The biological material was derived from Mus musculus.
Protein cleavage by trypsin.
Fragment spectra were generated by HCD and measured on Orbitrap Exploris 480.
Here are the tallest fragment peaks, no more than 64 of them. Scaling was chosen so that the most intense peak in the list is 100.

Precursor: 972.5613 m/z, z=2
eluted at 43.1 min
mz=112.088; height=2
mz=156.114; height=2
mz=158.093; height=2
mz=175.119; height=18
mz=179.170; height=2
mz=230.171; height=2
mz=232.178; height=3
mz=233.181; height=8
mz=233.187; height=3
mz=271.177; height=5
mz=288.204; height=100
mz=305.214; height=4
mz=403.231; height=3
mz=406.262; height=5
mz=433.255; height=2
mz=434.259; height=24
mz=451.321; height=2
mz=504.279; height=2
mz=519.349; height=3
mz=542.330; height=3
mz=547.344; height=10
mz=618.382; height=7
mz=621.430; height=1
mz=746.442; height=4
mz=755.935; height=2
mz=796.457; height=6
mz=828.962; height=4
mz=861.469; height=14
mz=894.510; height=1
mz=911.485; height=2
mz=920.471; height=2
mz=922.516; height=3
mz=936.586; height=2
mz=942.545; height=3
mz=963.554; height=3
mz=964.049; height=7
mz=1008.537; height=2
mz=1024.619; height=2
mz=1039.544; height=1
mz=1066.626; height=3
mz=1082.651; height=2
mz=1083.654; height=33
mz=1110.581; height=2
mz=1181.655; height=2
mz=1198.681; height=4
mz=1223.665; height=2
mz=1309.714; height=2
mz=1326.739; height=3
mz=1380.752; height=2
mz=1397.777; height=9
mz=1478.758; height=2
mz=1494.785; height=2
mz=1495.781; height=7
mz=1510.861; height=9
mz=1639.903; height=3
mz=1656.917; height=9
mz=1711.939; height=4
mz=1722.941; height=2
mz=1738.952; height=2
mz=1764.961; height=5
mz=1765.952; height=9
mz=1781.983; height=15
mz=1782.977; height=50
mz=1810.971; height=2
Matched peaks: y_1 +R at 175.119, y_2 +L at 288.204, y_3 +D at 403.231, y_4 +T at 504.279, y_5 +K[TMTpro] at 936.586, y_6 +F at 1083.654, y_6^2 at 542.330, y_7 +D at 1198.681, y_8 +Q at 1326.739, y_9 +A at 1397.777, y_10 +I at 1510.861, y_10^2 at 755.935, b_1 +[TMTpro]-E at 434.259, b_2 +I at 547.344, b_3 +A at 618.382, b_4 +Q at 746.442, b_5 +D at 861.469, b_6 +F at 1008.537, b_9 +K[TMTpro]TD at 1656.917, b_9^2 at 828.962, y_1-NH3 at 158.093, y_2-NH3 at 271.177, y_6-NH3 at 1066.626, y_7-NH3 at 1181.655, y_8-NH3 at 1309.714, y_9-NH3 at 1380.752, b_9-NH3 at 1639.903, a_1 at 406.262, a_2 at 519.349, parent-H2O^2 at 963.554, parent-NH3^2 at 964.049, int DFK[TMTpro]T at 796.457, R-NH3 immonium at 112.088, tag ion at 305.214
Leading candidate: [TMTpro]-EIAQDFK[TMTpro]TDLR
P(correct): 0.99
PTMs: a TMTpro tag on the N-terminus and a TMTpro tag on K7 | Formula: C74[13C]14H144N18[15N]4O26 | Intensity explained: 68% | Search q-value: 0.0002 | Order not shown by the fragments: none